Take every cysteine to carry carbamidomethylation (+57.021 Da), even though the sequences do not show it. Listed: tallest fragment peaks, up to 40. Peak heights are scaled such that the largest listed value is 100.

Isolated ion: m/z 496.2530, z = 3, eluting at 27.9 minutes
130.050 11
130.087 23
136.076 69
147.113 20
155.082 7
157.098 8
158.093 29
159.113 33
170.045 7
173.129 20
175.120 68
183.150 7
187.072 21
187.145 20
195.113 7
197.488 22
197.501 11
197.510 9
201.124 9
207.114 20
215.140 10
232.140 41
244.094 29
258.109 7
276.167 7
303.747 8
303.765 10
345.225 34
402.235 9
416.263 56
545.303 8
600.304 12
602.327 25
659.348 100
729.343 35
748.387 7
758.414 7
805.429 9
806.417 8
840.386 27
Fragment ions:
| m/z | ion |
|---|---|
| 175.120 | y1 +R |
| 232.140 | y2 +G |
| 345.225 | y3 +L |
| 416.263 | y4 +A |
| 545.303 | y5 +E |
| 602.327 | y6 +G |
| 659.348 | y7 +G |
| 758.414 | y8 +V |
| 600.304 | b5 |
| 729.343 | b6 +E |
| 158.093 | y1-NH3 |
| 157.098 | int VG |
| 187.072 | int GE |
| 244.094 | int NE |
| 258.109 | int GEA |
Best match: KVNEEEVGGEALGR
How sure: probable, 90%
Protein: Hemoglobin subunit beta (HBB, P02062)
Organism: Equus caballus
Order not fixed by the main ion series: K1-E5

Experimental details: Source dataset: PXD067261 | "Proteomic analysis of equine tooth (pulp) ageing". Sample from Equus caballus. Sample conditions: material: dental pulp of cheek tooth; extract: guanidine hydrochloride extract. Proteins were cut into peptides with trypsin. Spectra were acquired on Q Exactive HF.